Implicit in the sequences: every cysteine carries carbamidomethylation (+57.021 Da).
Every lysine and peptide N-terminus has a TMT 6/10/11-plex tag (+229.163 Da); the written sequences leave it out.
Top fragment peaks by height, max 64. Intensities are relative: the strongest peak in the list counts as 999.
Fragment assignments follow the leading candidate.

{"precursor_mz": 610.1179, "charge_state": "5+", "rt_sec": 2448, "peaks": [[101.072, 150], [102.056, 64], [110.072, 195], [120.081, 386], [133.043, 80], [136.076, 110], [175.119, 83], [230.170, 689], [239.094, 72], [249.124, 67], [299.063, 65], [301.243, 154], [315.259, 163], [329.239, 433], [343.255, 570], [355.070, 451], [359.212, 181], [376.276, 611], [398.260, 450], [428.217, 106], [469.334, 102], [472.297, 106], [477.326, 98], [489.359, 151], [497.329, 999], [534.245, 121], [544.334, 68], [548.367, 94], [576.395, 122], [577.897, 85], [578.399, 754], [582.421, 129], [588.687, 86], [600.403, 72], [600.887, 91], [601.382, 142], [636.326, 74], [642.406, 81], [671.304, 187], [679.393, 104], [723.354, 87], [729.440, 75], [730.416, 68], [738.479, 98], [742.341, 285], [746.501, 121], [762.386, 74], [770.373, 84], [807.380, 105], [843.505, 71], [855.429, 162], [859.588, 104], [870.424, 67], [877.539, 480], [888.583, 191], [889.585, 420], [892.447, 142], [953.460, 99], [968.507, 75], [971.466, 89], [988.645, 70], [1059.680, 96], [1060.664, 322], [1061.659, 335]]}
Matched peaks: 175.119 is y1 +R, 534.245 is y4 +CQA, 671.304 is y5 +H, 742.341 is y6 +A, 855.429 is y7 +I, 428.217 is y7²⁺, 968.507 is y8 +L, 892.447 is y15²⁺, 770.373 is y19³⁺, 398.260 is b2 +PA, 497.329 is b3 +V, 469.334 is a3, 101.072 is immonium Q, 102.056 is immonium E, 110.072 is immonium H, 133.043 is immonium C(cam), 136.076 is immonium Y, 230.170 is tag ion
Proposed peptide: PAVLQVECHPYLAQNELIAHCQAR
ID confidence: 0.90
Calculated mass: 3045.5480 Da | Precursor mass error: +1.7 ppm | Bond coverage: 10 of 23 | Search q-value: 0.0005 | Protein: Aldo-keto reductase family 1 member A1 (Akr1a1, P51635) | Species: Rattus norvegicus | Order not shown by the fragments: P1-A2, L4-Q5, V6-H9, P10-E16, C21-A23

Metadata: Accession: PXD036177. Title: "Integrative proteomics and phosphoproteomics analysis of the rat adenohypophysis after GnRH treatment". This sample is of Rattus norvegicus origin. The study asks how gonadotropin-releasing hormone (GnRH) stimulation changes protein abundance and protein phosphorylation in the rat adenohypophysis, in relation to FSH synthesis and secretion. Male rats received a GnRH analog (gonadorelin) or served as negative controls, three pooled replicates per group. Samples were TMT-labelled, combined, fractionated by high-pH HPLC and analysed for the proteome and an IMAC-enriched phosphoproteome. Conditions of this sample: material: adenohypophysis; multiplexed conditions: negative control and GnRH (gonadorelin) treated. Proteins were digested with trypsin. Peptides were fragmented with HCD and the spectra were recorded on Q Exactive HF.